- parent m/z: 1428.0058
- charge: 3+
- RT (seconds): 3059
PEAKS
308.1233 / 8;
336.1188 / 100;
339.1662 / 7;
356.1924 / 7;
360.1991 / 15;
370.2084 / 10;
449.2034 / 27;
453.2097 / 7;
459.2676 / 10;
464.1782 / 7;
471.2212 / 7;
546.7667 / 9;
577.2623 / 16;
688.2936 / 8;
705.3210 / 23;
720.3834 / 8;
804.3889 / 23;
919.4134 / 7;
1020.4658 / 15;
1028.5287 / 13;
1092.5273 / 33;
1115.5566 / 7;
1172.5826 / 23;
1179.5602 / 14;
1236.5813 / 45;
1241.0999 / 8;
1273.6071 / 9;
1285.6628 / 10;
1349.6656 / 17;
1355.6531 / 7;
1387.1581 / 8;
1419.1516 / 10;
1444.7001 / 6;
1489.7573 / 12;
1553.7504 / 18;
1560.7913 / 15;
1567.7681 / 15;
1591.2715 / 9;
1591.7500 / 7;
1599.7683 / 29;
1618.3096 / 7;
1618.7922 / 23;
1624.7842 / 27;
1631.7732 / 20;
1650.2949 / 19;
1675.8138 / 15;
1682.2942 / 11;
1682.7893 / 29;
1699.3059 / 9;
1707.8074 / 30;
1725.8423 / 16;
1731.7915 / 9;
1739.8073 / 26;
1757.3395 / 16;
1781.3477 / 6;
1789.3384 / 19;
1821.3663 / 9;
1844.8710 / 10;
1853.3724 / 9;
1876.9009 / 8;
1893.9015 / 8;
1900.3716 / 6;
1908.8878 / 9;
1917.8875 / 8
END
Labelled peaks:
y3: 360.1991
y4: 459.2676
y6: 720.3834
y9: 1092.5273
y9²⁺: 546.7667
y10: 1179.5602
y11: 1236.5813
y12: 1349.6656
y14: 1553.7504
y15: 1624.7842
y24²⁺: 1419.1516
y28²⁺: 1631.7732
y29²⁺: 1682.2942
y30²⁺: 1739.8073
y31²⁺: 1789.3384
y32²⁺: 1853.3724
b3: 336.1188
b4: 449.2034
b5: 577.2623
b6: 705.3210
b7: 804.3889
b8: 919.4134
b9: 1020.4658
b16: 1893.9015
y9-CH4SO: 1028.5287
y10-CH4SO: 1115.5566
y11-CH4SO: 1172.5826
y12-CH4SO: 1285.6628
y14-CH4SO: 1489.7573
y15-CH4SO: 1560.7913
y24-CH4SO²⁺: 1387.1581
y28-CH4SO²⁺: 1599.7683
y29-CH4SO²⁺: 1650.2949
y30-CH4SO²⁺: 1707.8074
y31-CH4SO²⁺: 1757.3395
y32-CH4SO²⁺: 1821.3663
y32-NH3²⁺: 1844.8710
y33-NH3²⁺: 1908.8878
b6-NH3: 688.2936
a3: 308.1233
int. QQV: 356.1924
int. IQQ: 370.2084
int. QQVD: 471.2212
y29²⁺ M+1: 1682.7893
Best hit: DGYIQQVDTPTNLYERPC[Carbamidomethyl]NM[Oxidation]FVAGFIGSPQM[Oxidation]NFVNAR
Reliability: 99%
Alternative assignments: none in contention
Elemental formula: C187H281N51O59S3 | Explained intensity: 81% | Protein: ABC transporter related protein (Cthe_1862, A3DGK4) | Residues: 210-246 | Measured neutral mass: 4280.996 Da | Residues whose order the peaks leave open: D1-Y3, P10-L13, Y14-R16, P17-V22, G24-F25, P29-M31, N32-F33, N35-R37

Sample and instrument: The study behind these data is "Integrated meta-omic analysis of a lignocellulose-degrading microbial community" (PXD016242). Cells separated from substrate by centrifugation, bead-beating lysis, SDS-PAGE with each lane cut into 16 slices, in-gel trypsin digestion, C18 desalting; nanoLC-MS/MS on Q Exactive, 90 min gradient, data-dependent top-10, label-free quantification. Sample conditions: organism: SEM1b microbial consortium (Ruminiclostridium thermocellum, Coprothermobacter proteolyticus, Methanothermobacter thermautotrophicus and others); material: cells from culture; medium: spruce cellulose medium; time: 38 h. Proteins were subjected to digestion with trypsin. Note that the data were acquired on Q Exactive with HCD fragmentation.